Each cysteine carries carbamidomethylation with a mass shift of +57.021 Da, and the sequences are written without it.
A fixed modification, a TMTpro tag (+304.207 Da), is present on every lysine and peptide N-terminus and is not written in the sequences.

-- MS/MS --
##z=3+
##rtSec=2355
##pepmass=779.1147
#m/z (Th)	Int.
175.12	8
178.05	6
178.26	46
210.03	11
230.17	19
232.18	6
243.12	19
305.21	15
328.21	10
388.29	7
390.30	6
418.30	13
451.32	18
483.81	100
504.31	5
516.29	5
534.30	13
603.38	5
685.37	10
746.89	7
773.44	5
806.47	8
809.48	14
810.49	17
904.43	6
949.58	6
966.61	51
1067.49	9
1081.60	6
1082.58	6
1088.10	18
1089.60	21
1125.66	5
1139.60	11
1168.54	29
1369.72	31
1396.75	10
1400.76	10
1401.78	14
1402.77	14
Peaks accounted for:
m/z 305.21: tag ion
m/z 451.32: y(1)
m/z 483.81: y(5)(2+)
m/z 516.29: PYVR internal
m/z 685.37: b(6)(2+)
m/z 773.44: prec-NH3(3+)
m/z 949.58: y(5)-NH3
m/z 966.61: y(5)
m/z 1125.66: b(4)
m/z 1369.72: b(6)
Likeliest peptide: CLKDEDPYVRK
Estimated probability: 90%
Calculated mass: 2334.3187 Da
Error: +1.5 ppm
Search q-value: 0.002

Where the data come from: organism=Mus musculus. The sample: material: heart. The digesting enzyme was trypsin. The fragmentation method was HCD, and the measurements were made on Orbitrap Fusion Lumos.